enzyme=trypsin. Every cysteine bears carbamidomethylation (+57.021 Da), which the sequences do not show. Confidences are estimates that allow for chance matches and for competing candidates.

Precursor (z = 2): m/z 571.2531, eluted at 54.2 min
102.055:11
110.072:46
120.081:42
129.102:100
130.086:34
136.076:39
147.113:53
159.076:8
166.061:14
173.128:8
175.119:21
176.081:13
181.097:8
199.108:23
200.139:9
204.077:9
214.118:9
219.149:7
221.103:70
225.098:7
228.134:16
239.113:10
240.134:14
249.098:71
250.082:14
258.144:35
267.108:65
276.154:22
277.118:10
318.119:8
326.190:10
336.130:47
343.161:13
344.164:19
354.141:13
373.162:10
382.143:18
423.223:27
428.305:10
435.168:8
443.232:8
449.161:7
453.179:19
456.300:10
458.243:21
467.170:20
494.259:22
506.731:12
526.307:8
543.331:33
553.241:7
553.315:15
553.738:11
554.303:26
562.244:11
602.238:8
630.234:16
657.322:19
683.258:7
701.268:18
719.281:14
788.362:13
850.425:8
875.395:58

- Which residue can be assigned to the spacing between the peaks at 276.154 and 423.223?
  They sit 147.069 apart, and that matches phenylalanine (F) (residue mass 147.068).

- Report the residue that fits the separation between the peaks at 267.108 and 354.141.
  The match is serine (S): gap 87.033, residue mass 87.032.

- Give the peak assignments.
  [(147.113, "y1 +K"), (276.154, "y2 +E"), (423.223, "y3 +F"), (494.259, "y4 +A"), (657.322, "y5 +Y"), (788.362, "y6 +M"), (875.395, "y7 +S"), (506.731, "y8^2 +H"), (267.108, "b2 +EH"), (354.141, "b3 +S"), (719.281, "b6 +MYA"), (129.102, "y1-H2O"), (130.086, "y1-NH3"), (258.144, "y2-H2O"), (249.098, "b2-H2O"), (336.130, "b3-H2O"), (467.170, "b4-H2O"), (630.234, "b5-H2O"), (701.268, "b6-H2O"), (102.055, "a1"), (239.113, "a2"), (562.244, "precursor-H2O^2"), (225.098, "int. HS"), (277.118, "int. FE"), (382.143, "int. SMY"), (453.179, "int. SMYA"), (110.072, "H immonium"), (120.081, "F immonium"), (136.076, "Y immonium")]

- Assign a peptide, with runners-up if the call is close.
  1. EHSMYAFEK | 99%

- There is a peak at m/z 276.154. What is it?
  The identity of the m/z 276.154 peak is y2: the last 2 residues (EK), charge 1+.

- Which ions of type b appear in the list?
  b2, b3 and b6.

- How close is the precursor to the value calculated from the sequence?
  Compared with the calculated m/z (571.2528), the error amounts to +0.6 ppm.